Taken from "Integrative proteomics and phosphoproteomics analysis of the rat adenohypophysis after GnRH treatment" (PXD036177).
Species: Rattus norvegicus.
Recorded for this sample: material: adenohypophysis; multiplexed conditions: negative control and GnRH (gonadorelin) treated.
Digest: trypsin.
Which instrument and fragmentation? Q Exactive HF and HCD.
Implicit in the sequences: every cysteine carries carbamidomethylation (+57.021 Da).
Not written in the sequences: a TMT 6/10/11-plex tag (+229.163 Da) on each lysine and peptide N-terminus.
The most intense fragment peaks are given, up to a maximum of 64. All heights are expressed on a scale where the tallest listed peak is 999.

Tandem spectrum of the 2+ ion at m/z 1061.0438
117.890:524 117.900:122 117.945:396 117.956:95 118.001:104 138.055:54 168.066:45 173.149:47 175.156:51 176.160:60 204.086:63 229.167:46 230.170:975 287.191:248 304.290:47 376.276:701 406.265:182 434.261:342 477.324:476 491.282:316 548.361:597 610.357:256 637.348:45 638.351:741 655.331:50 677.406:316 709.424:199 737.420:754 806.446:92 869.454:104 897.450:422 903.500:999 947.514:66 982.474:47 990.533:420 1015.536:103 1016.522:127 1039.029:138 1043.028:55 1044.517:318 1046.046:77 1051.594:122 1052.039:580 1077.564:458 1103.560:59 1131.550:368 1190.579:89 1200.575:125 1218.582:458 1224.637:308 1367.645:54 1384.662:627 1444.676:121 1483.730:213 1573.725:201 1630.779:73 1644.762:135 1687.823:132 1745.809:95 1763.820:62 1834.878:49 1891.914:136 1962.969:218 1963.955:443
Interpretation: GFGFVCFSSPEEATK (0.99)
Elemental formula: C91[13C]8H147N19[15N]2O28S
Theoretical neutral mass: 2120.0654 Da
Precursor error: +3.6 ppm
Intensity explained: 79%
Bonds covered: 14 of 14
Neutral mass: 2120.073 Da
Residues whose order the peaks leave open: none
Annotation:
230.170: tag ion
287.191: b1+
376.276: y1+
406.265: a2+
434.261: b2+
477.324: y2+
491.282: b3+
548.361: y3+
610.357: a4+
638.351: b4+
677.406: y4+
709.424: a5+
737.420: b5+
806.446: y5+
869.454: a6+
897.450: b6+
903.500: y6+
990.533: y7+
1016.522: a7+
1044.517: b7+
1052.039: prec-H2O++
1077.564: y8+
1103.560: a8+
1131.550: b8+
1200.575: b9-H2O+
1218.582: b9+
1224.637: y9+
1367.645: y10-NH3+
1384.662: y10+
1444.676: b11+
1483.730: y11+
1573.725: b12+
1644.762: b13+
1687.823: y13+
1745.809: b14+
1834.878: y14+